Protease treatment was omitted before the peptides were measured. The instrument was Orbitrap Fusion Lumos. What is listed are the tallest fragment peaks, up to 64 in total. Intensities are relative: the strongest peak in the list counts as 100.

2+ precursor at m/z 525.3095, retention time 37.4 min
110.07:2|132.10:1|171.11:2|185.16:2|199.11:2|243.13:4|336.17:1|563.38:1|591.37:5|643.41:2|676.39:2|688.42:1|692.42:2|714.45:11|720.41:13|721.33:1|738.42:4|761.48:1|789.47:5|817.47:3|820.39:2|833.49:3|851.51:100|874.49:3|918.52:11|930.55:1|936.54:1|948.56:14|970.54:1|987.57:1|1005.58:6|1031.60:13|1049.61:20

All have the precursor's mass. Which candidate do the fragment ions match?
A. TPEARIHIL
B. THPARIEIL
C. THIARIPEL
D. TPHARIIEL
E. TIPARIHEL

Chosen: D (TPHARIIEL). Compare the matched b and y ions: 5 for A, 7 for B, 5 for C, 10 for D and 5 for E.

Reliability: 0.99
Peak identities: {"Imm-H": 110.07, "y1+": 132.10, "a2+": 171.11, "b2+": 199.11, "y2-H2O+": 243.13, "b3+": 336.17, "y5+": 643.41, "b6+": 676.39, "int. PHARII": 688.42, "y6+": 714.45, "a7+": 761.48, "b7+": 789.47, "y7-H2O+": 833.49, "y7+": 851.51, "b8+": 918.52, "y8-H2O+": 930.55, "y8+": 948.56, "prec+": 1049.61}